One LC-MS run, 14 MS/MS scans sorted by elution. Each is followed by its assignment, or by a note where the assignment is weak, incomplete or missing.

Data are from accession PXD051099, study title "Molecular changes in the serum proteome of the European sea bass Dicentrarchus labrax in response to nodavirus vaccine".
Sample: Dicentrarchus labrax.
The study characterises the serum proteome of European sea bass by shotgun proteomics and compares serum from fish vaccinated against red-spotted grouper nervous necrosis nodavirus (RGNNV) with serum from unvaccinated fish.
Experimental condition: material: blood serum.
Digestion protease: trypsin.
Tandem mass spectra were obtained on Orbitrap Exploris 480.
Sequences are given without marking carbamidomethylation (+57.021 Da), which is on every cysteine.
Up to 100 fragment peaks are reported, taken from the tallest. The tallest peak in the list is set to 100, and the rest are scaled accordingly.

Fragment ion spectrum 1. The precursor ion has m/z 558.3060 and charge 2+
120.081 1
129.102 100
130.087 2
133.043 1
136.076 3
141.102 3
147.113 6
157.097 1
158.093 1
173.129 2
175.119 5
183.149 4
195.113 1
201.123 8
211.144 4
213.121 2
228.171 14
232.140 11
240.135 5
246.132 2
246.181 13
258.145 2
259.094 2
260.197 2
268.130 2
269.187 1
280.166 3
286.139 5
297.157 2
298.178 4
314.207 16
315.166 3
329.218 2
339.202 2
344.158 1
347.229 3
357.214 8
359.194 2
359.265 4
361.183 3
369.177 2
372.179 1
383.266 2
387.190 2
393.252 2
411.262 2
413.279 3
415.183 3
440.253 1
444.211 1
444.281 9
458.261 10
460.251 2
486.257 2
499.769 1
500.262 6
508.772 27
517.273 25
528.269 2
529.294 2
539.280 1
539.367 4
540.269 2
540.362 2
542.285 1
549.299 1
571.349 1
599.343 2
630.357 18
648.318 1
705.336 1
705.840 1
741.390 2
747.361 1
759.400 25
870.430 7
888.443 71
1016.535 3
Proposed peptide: VKEELGVEGR - 99%
Modified residues: none
Theoretical neutral mass: 1114.5982 Da
Backbone bonds with an ion: 9 of 9
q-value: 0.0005
Neutral mass: 1114.597 Da
Order not fixed by the main ion series: none
Fragment ions:
- y1, 175.119
- y2, 232.140
- y3, 361.183
- y4, 460.251
- y5, 517.273
- y6, 630.357
- y7, 759.400
- y8, 888.443
- y9, 1016.535
- y9^2, 508.772
- b2, 228.171
- b3, 357.214
- b4, 486.257
- b5, 599.343
- y1-NH3, 158.093
- y3-NH3, 344.158
- y7-H2O, 741.390
- y8-H2O, 870.430
- y9-H2O^2, 499.769
- y9-NH3^2, 500.262
- b2-NH3, 211.144
- b3-H2O, 339.202
- a3, 329.218
- a4, 458.261
- a5, 571.349
- precursor-H2O^2, 549.299
- internal GV-CO, 129.102
- internal GV, 157.097
- internal KE-H2O, 240.135
- internal KE, 258.145
- internal EE, 259.094
- internal GVE-H2O, 268.130
- internal GVE, 286.139
- internal KEE-H2O, 369.177
- internal EEL, 372.179
- internal KEE, 387.190

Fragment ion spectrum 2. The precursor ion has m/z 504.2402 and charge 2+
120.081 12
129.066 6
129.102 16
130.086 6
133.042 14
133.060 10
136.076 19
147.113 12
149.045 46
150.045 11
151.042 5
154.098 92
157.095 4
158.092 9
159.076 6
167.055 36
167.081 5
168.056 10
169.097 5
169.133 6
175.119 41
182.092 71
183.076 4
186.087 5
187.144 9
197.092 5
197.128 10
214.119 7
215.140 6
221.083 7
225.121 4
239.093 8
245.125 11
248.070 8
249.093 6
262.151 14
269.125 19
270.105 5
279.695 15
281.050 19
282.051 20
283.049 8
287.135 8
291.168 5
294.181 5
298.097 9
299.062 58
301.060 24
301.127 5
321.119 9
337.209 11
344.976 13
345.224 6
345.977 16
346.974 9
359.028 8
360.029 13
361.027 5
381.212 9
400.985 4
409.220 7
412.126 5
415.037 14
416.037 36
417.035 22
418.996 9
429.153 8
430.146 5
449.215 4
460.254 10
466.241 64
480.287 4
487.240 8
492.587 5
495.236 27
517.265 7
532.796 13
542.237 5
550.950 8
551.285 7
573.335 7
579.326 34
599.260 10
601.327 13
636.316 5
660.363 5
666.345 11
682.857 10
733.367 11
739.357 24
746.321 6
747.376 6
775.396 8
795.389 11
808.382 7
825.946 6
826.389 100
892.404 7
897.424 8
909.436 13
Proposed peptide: unassigned
Neutral mass: 1006.466 Da

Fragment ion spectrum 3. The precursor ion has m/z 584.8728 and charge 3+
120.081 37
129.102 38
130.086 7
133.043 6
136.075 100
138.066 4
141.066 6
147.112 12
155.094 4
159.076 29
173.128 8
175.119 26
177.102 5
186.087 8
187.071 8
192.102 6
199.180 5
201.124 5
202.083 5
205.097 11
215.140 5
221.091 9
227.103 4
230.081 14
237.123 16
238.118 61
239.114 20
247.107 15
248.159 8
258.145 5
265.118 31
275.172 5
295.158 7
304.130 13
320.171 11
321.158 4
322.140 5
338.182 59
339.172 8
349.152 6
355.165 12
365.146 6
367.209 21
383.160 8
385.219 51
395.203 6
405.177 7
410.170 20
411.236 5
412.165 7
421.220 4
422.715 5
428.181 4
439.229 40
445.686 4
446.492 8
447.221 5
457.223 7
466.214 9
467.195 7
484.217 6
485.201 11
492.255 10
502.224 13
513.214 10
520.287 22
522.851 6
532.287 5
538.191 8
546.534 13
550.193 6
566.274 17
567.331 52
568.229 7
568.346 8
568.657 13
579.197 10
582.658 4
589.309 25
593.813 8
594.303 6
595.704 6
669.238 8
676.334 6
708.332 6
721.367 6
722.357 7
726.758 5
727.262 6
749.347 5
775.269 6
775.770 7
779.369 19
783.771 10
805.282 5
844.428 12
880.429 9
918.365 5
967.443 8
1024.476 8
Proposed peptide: DANDFDCQCPPGYR and a calcium ion in place of two protons (+37.947 Da), position not fixed by the fragments - 90%
Neutral mass: 1751.597 Da
Fragment ions:
- y1, 175.119
- y2, 338.182
- y3, 395.203
- y4, 492.255
- y5, 589.309
- y5^2, 295.158
- y9^2, 595.704
- y10^2, 669.238
- y11^2, 726.758
- y12^2, 783.771
- y12^3, 522.851
- y13^3, 546.534
- b2, 187.071
- y2-H2O, 320.171
- y2-NH3, 321.158
- y4-NH3^2, 238.118
- a2, 159.076
- precursor-NH3^3, 579.197
- internal CPPG, 412.165
- immonium F, 120.081
- immonium C(cam), 133.043
- immonium Y, 136.075
- y11^2+i, 727.262

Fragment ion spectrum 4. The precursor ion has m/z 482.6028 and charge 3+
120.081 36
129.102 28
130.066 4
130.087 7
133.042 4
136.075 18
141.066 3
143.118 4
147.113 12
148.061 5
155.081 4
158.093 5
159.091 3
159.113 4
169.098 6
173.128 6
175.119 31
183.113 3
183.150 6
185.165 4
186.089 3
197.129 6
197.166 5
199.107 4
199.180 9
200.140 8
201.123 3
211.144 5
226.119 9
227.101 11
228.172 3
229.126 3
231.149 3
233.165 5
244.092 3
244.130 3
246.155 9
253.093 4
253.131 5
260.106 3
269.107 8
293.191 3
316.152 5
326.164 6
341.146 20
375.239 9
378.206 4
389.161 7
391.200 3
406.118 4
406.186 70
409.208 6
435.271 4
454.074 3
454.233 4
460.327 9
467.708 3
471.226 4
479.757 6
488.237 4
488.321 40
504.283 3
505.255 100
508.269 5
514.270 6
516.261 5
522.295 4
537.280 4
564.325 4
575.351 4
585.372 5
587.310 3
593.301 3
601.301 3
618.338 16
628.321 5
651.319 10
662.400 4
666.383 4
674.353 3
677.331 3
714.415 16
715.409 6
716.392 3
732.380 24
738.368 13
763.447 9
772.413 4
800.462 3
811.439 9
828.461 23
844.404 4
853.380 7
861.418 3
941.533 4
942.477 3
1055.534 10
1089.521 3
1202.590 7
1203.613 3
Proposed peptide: KVFLPENIVCAR - 99%
Modified residues: only the fixed ones
Theoretical neutral mass: 1444.7861 Da
Backbone bonds with an ion: 10 of 11
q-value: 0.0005
Species: Dicentrarchus labrax
Neutral mass: 1444.787 Da
Order not fixed by the main ion series: K1-V2
Fragment ions:
- y1, 175.119
- y2, 246.155
- y3, 406.186
- y4, 505.255
- y4^2, 253.131
- y5, 618.338
- y6, 732.380
- y7, 861.418
- b2, 228.172
- b3, 375.239
- b4, 488.321
- b5, 585.372
- b5^2, 293.191
- b6, 714.415
- b7, 828.461
- y1-NH3, 158.093
- y3-NH3, 389.161
- y7-NH3, 844.404
- y8-NH3^2, 471.226
- b2-NH3, 211.144
- b7-NH3, 811.439
- a4, 460.327
- a7, 800.462
- internal PE-CO, 199.107
- internal PE, 227.101
- internal EN, 244.092
- internal VC, 260.106
- internal PEN, 341.146
- immonium F, 120.081
- immonium C(cam), 133.042

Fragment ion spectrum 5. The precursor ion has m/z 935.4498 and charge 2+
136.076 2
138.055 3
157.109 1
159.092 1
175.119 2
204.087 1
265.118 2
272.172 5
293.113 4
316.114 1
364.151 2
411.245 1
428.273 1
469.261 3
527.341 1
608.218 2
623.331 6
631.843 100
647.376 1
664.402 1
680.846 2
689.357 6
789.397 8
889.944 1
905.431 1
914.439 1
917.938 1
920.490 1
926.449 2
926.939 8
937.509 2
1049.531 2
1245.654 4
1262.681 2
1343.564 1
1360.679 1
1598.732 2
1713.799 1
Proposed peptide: YEAEDPVECLHVRPR - 99%
Modified residues: only the fixed ones
Theoretical neutral mass: 1868.8839 Da
Backbone bonds with an ion: 10 of 14
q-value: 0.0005
Species: Dicentrarchus labrax
Neutral mass: 1868.885 Da
Order not fixed by the main ion series: Y1-E2, P6-E8, C9-L10
Fragment ions:
- y1, 175.119
- y2, 272.172
- y3, 428.273
- y4, 527.341
- y5, 664.402
- y7, 937.509
- y7^2, 469.261
- y10, 1262.681
- y10^2, 631.843
- y11^2, 689.357
- y13^2, 789.397
- b2, 293.113
- b3, 364.151
- b5, 608.218
- b11, 1343.564
- b13, 1598.732
- y1-H2O, 157.109
- y3-NH3, 411.245
- y5-NH3, 647.376
- y7-NH3, 920.490
- y8-NH3, 1049.531
- y10-NH3, 1245.654
- y10-NH3^2, 623.331
- y11-NH3, 1360.679
- y11-NH3^2, 680.846
- a2, 265.118
- precursor-H2O^2, 926.449
- precursor-NH3^2, 926.939
- internal AED, 316.114
- immonium Y, 136.076

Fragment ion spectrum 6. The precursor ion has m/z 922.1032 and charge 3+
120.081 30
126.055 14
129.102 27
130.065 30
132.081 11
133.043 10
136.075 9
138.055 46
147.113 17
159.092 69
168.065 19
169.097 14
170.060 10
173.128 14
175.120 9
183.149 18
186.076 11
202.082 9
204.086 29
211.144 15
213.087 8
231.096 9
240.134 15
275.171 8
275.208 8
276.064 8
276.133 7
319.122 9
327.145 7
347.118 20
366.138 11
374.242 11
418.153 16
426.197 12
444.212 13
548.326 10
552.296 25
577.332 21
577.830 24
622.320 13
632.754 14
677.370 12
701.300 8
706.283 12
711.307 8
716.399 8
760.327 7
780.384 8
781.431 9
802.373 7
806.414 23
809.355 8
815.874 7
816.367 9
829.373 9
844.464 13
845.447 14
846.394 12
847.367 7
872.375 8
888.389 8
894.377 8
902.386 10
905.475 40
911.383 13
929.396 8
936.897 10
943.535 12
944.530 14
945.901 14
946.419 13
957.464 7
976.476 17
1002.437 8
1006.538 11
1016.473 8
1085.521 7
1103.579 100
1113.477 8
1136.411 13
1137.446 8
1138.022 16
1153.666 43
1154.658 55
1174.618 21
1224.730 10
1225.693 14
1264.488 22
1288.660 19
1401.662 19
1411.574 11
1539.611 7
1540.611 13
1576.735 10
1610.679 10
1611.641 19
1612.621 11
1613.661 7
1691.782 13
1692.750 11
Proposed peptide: TSSEAFHSCEQFQ[Deamidated]APLVQNEVVQK - 70%; TSSEAFHSCEQFQAPLVQNEVVQK at M+1 - 10%; TSSEAFHSCEQFQAPLVQ[Deamidated]NEVVQK - 5%
Species: Dicentrarchus labrax
Neutral mass: 2763.288 Da
Fragment ions (top candidate):
- y1, 147.113
- y2, 275.171
- y3, 374.242
- y6, 716.399
- y7, 844.464
- y8, 943.535
- y10, 1153.666
- y10^2, 577.332
- y12^2, 677.370
- b7, 760.327
- b8, 847.367
- b10, 1136.411
- b11, 1264.488
- b11^2, 632.754
- b12, 1411.574
- b12^2, 706.283
- b13, 1540.611
- b14, 1611.641
- b16^2, 911.383
- y1-H2O, 129.102
- y14-NH3^2, 806.414
- b16-H2O^2, 902.386
- immonium F, 120.081
- immonium C(cam), 133.043
- y10^2+i, 577.830

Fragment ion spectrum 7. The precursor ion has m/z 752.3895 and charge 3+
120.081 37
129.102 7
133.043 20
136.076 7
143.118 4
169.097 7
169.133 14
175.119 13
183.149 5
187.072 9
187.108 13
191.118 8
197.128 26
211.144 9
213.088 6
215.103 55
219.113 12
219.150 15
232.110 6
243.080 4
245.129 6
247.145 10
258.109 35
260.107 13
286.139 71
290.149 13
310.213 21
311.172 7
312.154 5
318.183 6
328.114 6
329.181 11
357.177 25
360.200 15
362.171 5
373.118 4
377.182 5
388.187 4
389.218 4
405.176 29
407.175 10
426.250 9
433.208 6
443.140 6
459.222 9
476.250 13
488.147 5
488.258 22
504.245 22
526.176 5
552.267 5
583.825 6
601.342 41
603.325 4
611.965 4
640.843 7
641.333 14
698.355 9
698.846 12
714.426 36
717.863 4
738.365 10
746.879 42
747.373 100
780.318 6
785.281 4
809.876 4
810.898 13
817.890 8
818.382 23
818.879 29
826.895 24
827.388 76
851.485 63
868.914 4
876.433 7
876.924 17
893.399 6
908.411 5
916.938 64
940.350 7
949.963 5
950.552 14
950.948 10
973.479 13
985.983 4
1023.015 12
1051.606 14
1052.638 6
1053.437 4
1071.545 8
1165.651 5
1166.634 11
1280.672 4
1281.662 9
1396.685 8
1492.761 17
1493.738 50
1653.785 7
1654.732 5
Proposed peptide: IPVIPN[Deamidated]GEVRDQLQHYGYR - 70%
Neutral mass: 2254.147 Da
Fragment ions:
- y1, 175.119
- y11^2, 717.863
- y13^2, 810.898
- y15^2, 916.938
- y16^2, 973.479
- y17^2, 1023.015
- y18^2, 1071.545
- b2, 211.144
- b3, 310.213
- a2, 183.149
- immonium Y, 136.076

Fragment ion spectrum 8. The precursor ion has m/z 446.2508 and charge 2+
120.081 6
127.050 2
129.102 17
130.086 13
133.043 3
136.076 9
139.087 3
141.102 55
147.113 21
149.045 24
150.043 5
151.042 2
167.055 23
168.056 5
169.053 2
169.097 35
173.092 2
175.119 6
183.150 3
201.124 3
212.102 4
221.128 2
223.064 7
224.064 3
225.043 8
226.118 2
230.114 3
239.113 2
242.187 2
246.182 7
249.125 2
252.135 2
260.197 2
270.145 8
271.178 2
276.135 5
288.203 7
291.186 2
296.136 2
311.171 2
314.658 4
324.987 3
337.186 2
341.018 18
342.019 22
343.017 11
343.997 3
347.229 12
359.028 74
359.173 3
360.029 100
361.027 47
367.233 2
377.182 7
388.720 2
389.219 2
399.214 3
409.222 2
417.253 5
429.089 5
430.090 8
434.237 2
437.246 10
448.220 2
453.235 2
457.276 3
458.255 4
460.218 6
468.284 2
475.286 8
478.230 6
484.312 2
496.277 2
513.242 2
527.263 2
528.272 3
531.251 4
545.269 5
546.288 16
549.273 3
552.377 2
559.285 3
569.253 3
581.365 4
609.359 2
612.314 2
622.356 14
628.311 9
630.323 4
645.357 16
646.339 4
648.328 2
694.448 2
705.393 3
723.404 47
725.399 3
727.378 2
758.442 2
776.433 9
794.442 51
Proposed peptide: PATFQTVK - 99%
Modified residues: none
Theoretical neutral mass: 890.4862 Da
Backbone bonds with an ion: 7 of 7
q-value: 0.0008
Species: Dicentrarchus labrax
Neutral mass: 890.487 Da
Order not fixed by the main ion series: none
Fragment ions:
- y1, 147.113
- y2, 246.182
- y3, 347.229
- y4, 475.286
- y5, 622.356
- y6, 723.404
- y7, 794.442
- b2, 169.097
- b3, 270.145
- b5, 545.269
- y1-H2O, 129.102
- y1-NH3, 130.086
- y4-H2O, 457.276
- y6-H2O, 705.393
- y7-H2O, 776.433
- y7-H2O^2, 388.720
- b3-H2O, 252.135
- b5-H2O, 527.263
- b6-H2O, 628.311
- b7-H2O, 727.378
- a2, 141.102
- precursor-H2O^2, 437.246
- internal TFQ-H2O, 359.173
- internal TFQ, 377.182
- internal ATFQ, 448.220
- internal TFQT, 478.230
- immonium F, 120.081

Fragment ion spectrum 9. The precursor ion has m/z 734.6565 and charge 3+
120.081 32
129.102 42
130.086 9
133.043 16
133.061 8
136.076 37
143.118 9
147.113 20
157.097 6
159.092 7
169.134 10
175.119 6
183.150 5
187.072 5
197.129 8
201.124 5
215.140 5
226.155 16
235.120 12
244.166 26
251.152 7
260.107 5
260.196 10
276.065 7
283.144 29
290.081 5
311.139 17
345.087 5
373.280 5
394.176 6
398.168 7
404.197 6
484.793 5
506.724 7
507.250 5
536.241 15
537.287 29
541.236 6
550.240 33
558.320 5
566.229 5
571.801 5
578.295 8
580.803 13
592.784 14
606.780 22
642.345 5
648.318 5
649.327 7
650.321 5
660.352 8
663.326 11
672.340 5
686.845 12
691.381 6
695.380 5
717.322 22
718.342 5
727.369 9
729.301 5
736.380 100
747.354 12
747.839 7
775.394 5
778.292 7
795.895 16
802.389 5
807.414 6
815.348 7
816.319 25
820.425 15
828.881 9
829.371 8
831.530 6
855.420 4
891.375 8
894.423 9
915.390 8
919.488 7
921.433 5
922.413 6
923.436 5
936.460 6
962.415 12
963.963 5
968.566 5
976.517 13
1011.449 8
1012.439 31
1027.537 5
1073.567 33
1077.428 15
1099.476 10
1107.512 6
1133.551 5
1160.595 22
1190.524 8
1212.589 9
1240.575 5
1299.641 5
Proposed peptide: unassigned
Neutral mass: 2200.948 Da

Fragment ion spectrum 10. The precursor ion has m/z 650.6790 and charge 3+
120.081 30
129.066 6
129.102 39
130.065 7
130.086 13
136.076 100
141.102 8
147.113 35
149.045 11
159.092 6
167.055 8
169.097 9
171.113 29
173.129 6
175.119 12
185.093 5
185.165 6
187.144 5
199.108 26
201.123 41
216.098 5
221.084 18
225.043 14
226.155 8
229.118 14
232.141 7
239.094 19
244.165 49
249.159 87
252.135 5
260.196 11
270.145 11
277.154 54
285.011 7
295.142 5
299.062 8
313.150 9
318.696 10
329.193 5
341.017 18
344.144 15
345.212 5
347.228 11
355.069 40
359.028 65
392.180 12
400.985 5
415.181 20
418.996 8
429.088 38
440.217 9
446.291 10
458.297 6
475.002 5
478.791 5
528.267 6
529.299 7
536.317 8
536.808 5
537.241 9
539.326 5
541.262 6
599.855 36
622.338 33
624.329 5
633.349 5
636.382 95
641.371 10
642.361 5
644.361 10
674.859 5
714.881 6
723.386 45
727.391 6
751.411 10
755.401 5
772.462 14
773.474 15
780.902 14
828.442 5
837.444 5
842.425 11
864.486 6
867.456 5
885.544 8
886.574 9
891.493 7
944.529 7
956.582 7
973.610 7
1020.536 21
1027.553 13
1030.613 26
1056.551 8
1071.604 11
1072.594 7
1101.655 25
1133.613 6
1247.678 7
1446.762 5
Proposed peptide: IYIDPTNIEESKTWLK - 99%
Modified residues: none
Theoretical neutral mass: 1949.0146 Da
Backbone bonds with an ion: 10 of 15
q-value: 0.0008
Neutral mass: 1949.015 Da
Order not fixed by the main ion series: I1-Y2, E10-W14
Fragment ions:
- y1, 147.113
- y2, 260.196
- y7, 891.493
- y8, 1020.536
- y9, 1133.613
- y10, 1247.678
- y10^2, 624.329
- y11^2, 674.859
- y12^2, 723.386
- y13^2, 780.902
- y14^2, 837.444
- b2, 277.154
- y1-H2O, 129.102
- y1-NH3, 130.086
- y12-NH3^2, 714.881
- y14-H2O^2, 828.442
- a2, 249.159
- internal PTN-H2O, 295.142
- internal PTN, 313.150
- internal YID, 392.180
- immonium Y, 136.076
- immonium W, 159.092

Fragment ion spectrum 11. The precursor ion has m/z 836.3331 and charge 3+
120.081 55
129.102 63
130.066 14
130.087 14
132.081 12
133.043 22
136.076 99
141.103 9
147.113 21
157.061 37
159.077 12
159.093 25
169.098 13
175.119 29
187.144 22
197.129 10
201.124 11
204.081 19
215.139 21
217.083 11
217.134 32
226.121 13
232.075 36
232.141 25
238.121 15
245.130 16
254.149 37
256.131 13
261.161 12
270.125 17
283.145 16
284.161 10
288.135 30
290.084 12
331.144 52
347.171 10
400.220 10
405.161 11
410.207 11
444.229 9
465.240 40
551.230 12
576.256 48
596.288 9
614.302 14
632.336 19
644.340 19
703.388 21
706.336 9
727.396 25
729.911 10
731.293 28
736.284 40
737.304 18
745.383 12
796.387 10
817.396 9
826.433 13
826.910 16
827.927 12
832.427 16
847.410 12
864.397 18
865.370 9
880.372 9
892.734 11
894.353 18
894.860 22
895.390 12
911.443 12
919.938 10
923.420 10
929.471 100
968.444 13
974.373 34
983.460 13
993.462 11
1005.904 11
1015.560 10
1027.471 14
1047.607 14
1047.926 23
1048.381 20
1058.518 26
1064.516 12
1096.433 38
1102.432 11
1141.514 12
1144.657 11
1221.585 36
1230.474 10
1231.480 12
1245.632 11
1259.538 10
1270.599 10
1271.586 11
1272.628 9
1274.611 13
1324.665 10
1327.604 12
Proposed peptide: EWPFCTDDEW[Oxidation]NFKCPSGCR - 35%
Neutral mass: 2505.977 Da
Fragment ions:
- y1, 175.119
- y5, 576.256
- y6, 736.284
- y14^2, 894.353
- y15^2, 974.373
- y17^2, 1096.433
- y17^3, 731.293
- b15-H2O^2, 1005.904
- a2, 288.135
- immonium F, 120.081
- immonium C(cam), 133.043
- immonium W, 159.093
- y14^2+i, 894.860

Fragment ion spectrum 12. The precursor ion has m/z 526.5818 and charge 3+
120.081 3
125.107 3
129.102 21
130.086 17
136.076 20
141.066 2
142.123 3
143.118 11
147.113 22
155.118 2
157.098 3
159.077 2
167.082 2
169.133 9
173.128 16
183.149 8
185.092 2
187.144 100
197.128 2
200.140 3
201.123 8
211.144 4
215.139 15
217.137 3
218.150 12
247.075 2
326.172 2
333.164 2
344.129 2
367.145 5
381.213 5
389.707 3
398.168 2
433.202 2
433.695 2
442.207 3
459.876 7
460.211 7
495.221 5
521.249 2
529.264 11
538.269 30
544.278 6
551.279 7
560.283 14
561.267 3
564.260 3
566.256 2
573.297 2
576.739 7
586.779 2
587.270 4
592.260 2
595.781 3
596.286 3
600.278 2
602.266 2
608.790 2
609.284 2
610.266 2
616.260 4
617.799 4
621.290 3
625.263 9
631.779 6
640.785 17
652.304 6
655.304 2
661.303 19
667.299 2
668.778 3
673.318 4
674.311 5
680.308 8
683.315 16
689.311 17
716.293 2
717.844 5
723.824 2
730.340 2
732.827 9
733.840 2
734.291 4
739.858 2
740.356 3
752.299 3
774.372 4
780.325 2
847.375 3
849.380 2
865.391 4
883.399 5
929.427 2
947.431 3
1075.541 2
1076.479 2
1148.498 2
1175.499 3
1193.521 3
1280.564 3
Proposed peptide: no reliable match
Neutral mass: 1576.724 Da

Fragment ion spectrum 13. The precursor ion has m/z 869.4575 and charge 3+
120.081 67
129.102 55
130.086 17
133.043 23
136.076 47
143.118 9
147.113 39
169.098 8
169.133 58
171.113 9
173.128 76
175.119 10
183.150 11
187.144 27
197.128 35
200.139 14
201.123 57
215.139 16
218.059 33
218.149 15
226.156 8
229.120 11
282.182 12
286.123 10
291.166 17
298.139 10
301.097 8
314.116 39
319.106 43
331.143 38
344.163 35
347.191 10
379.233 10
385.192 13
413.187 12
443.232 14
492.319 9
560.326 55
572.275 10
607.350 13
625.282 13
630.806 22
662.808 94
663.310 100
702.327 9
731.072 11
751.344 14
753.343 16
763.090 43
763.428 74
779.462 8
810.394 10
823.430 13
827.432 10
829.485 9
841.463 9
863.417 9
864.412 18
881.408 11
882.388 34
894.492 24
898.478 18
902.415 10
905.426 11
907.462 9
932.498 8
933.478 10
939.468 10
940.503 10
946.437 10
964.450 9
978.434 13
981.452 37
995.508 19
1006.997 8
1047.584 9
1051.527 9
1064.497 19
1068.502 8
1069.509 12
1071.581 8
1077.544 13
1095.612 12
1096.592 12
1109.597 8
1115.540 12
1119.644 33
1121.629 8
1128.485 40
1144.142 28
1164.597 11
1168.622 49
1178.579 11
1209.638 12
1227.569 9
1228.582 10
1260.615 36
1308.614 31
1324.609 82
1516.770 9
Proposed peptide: CGTPPALIN[Deamidated]GYILDPKDIYLVGSK at M+1 - 85%
Modified residues: deamidation on N9
Theoretical neutral mass: 2604.3509 Da
Backbone bonds with an ion: 9 of 23
Species: Dicentrarchus labrax
Neutral mass: 2605.351 Da (M+1 peak)
Order not fixed by the main ion series: C1-G2, P5-I8, N9-D14, P15-K16, I18-V21, G22-S23
Fragment ions:
- y1, 147.113
- y3, 291.166
- y7, 779.462
- y8, 894.492
- y10, 1119.644
- y10^2, 560.326
- y16^2, 898.478
- y20^2, 1095.612
- y21^2, 1144.142
- y21^3, 763.090
- b2, 218.059
- b3, 319.106
- y1-H2O, 129.102
- y1-NH3, 130.086
- b3-H2O, 301.097
- b10-H2O, 964.450
- b11-NH3, 1128.485
- b17-NH3^2, 905.426
- a1, 133.043
- internal PAL, 282.182
- internal PPAL, 379.233
- internal PPALI, 492.319
- immonium Y, 136.076
- y21^3+i, 763.428

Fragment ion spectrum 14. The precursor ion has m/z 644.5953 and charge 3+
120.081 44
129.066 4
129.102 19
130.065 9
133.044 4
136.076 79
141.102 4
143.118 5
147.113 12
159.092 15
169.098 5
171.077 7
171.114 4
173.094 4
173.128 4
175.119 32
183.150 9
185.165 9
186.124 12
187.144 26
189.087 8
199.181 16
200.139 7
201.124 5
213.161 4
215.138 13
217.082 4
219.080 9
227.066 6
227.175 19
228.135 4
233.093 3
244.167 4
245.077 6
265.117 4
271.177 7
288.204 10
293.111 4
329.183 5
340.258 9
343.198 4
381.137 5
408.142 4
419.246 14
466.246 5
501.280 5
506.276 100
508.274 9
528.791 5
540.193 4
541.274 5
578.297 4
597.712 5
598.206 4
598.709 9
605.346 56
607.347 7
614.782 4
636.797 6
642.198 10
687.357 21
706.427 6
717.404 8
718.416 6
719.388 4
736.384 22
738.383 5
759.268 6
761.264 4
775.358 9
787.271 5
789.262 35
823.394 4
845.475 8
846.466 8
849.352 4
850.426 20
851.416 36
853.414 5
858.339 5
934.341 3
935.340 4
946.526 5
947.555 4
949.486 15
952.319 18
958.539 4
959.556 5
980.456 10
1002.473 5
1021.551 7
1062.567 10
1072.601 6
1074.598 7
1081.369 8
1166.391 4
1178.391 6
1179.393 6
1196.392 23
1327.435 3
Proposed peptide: SEGSQEFYEDMVSMLR, carrying an aluminium ion in place of three protons (+23.958 Da) at an undetermined site - 90%
Species: Dicentrarchus labrax
Neutral mass: 1930.764 Da
Fragment ions:
- y1, 175.119
- y2, 288.204
- y3, 419.246
- y4, 506.276
- y5, 605.346
- y6, 736.384
- y7, 851.416
- y8, 980.456
- y14^2, 858.339
- b2, 217.082
- b6, 642.198
- b7, 789.262
- b8, 952.319
- b9, 1081.369
- b10, 1196.392
- b11, 1327.435
- y2-NH3, 271.177
- y10-H2O^2, 636.797
- y14-H2O^2, 849.352
- b10-H2O, 1178.391
- a2, 189.087
- a7, 761.264
- internal SM, 219.080
- internal ED-H2O, 227.066
- internal ED, 245.077
- internal YE-CO, 265.117
- internal YE, 293.111
- internal YED, 408.142
- immonium F, 120.081
- immonium Y, 136.076
- b10-H2O+i, 1179.393